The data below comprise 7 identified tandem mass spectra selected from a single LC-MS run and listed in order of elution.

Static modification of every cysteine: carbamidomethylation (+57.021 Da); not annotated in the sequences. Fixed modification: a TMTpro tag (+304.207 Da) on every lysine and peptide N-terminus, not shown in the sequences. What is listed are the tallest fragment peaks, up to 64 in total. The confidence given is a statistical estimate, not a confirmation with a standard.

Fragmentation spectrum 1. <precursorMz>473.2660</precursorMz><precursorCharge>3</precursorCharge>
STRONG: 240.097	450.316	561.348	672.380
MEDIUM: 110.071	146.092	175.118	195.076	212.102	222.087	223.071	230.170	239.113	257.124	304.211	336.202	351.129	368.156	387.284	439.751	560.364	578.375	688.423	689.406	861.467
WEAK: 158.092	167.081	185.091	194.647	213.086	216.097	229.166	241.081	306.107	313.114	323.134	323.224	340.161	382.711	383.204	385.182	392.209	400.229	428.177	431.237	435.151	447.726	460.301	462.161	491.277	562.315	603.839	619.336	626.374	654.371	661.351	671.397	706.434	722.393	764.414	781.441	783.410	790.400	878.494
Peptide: SRSEPPRER
Posterior probability: 0.90
Close rivals: none
Peak annotations: 158.092 -> y1-NH3; 175.118 -> y1; 382.711 -> b4²⁺; 383.204 -> y6-H2O²⁺; 392.209 -> y6²⁺; 431.237 -> b5²⁺; 654.371 -> y5; 764.414 -> b4; 783.410 -> y6; 861.467 -> b5

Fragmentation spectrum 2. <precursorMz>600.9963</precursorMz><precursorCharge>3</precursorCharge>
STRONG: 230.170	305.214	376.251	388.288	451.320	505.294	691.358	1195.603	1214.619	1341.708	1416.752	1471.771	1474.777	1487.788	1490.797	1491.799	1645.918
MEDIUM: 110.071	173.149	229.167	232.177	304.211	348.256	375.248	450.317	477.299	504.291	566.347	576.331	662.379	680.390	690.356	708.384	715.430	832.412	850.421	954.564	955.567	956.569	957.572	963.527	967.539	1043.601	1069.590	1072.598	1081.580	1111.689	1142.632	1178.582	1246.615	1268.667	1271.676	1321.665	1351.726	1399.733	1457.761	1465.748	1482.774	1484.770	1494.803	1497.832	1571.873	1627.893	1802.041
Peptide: EGSQGSHVYTK
Posterior probability: 0.90
Close rivals: none
Peak annotations: 110.071 -> immonium H; 305.214 -> intact tag; 451.320 -> y1; 715.430 -> y3; 832.412 -> b6-H2O; 850.421 -> b6

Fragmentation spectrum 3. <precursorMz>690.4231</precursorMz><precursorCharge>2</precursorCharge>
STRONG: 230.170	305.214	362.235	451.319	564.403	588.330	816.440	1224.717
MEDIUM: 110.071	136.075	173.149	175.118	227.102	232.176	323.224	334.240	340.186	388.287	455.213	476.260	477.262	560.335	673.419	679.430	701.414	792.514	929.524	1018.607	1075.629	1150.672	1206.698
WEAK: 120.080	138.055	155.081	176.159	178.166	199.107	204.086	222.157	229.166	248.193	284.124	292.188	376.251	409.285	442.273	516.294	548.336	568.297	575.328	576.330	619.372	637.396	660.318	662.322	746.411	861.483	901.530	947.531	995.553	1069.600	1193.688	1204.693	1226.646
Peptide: GPELDLK
Posterior probability: 0.98
Close rivals: none
Peak annotations: 199.107 -> int. PE-CO; 227.102 -> int. PE; 305.214 -> intact tag; 334.240 -> a1; 340.186 -> int. PEL; 362.235 -> b1; 451.319 -> y1; 455.213 -> int. PELD; 560.335 -> a3; 564.403 -> y2; 568.297 -> int. PELDL; 588.330 -> b3; 673.419 -> a4; 679.430 -> y3; 701.414 -> b4; 792.514 -> y4; 816.440 -> b5; 901.530 -> a6; 929.524 -> b6; 1018.607 -> y6

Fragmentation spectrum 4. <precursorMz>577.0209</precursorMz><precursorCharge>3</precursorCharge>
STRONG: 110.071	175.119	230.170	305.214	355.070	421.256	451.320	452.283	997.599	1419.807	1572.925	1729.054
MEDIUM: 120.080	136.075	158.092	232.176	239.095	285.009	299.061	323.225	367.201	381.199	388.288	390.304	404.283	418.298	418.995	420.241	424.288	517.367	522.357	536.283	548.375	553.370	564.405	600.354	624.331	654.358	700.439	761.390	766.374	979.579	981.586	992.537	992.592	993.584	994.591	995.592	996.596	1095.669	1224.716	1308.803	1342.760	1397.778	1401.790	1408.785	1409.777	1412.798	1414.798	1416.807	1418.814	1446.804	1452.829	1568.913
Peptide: KLITEDFVR
Posterior probability: 0.90
Close rivals: none
Peak annotations: 120.080 -> immonium F; 158.092 -> y1-NH3; 175.119 -> y1; 305.214 -> intact tag; 421.256 -> y3; 536.283 -> y4; 766.374 -> y6; 992.537 -> y8; 1308.803 -> b6; 1729.054 -> precursor

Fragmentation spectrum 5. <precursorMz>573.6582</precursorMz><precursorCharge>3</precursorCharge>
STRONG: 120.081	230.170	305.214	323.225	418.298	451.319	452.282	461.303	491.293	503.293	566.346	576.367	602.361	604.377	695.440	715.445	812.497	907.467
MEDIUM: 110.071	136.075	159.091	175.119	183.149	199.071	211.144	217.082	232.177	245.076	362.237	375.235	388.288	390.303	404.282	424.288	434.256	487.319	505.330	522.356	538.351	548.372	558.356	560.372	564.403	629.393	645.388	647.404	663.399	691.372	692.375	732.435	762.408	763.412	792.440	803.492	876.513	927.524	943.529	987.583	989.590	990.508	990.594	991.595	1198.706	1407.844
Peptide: LSASEDPLVQSLR
Posterior probability: 0.99
Close rivals: none
Peak annotations: 175.119 -> y1; 305.214 -> intact tag; 375.235 -> y3; 390.303 -> a1; 418.298 -> b1; 487.319 -> b2-H2O; 503.293 -> y4; 505.330 -> b2; 548.372 -> a3; 558.356 -> b3-H2O; 576.367 -> b3; 602.361 -> y5; 645.388 -> b4-H2O; 663.399 -> b4; 715.445 -> y6; 792.440 -> b5; 812.497 -> y7; 907.467 -> b6; 927.524 -> y8

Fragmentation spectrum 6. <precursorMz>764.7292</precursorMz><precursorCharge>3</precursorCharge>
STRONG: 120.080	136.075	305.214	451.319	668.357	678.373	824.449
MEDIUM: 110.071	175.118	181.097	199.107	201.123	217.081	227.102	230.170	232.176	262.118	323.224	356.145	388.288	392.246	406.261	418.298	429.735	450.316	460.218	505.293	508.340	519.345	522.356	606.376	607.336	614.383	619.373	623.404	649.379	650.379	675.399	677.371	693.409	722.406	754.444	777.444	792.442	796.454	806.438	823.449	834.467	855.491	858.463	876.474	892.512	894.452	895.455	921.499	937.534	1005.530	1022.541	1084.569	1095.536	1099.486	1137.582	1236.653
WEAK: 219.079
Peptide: TLSSMIM[Oxidation]ADTSGYYK
Posterior probability: 0.99
Close rivals: none
Peak annotations: 136.075 -> immonium Y; 305.214 -> intact tag; 406.261 -> b1; 451.319 -> y1; 519.345 -> b2; 606.376 -> b3; 614.383 -> y2; 675.399 -> b4-H2O; 693.409 -> b4; 777.444 -> y3; 796.454 -> a5; 806.438 -> b5-H2O; 824.449 -> b5; 834.467 -> y4; 921.499 -> y5; 937.534 -> b6; 1022.541 -> y6; 1084.569 -> b7; 1137.582 -> y7

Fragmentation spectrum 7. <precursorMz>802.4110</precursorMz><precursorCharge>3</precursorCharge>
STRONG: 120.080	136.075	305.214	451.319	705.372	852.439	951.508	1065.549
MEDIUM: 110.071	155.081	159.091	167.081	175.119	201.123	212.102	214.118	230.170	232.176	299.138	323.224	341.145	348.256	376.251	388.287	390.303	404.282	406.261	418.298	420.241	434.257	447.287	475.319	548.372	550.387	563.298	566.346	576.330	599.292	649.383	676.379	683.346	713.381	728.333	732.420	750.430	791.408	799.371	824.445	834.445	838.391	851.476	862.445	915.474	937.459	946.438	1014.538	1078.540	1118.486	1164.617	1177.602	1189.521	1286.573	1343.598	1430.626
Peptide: AAEEFVNVYYTTM[Oxidation]DK
Posterior probability: 0.99
Close rivals: none
Peak annotations: 120.080 -> immonium F; 136.075 -> immonium Y; 214.118 -> int. VN; 305.214 -> intact tag; 348.256 -> a1; 376.251 -> b1; 447.287 -> b2; 451.319 -> y1; 566.346 -> y2; 576.330 -> b3; 649.383 -> y3-CH4SO; 705.372 -> b4; 713.381 -> y3; 750.430 -> y4-CH4SO; 824.445 -> a5; 851.476 -> y5-CH4SO; 852.439 -> b5; 915.474 -> y5; 951.508 -> b6; 1014.538 -> y6-CH4SO; 1065.549 -> b7; 1078.540 -> y6; 1164.617 -> b8; 1177.602 -> y7-CH4SO

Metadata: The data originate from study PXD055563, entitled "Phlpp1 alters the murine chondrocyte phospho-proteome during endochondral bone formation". The sample is from Mus musculus. Sample details: material: chondrocytes; extract: total protein (unenriched); fraction: 01. Proteins were proteolysed with trypsin. Source instrument: Orbitrap Fusion Lumos.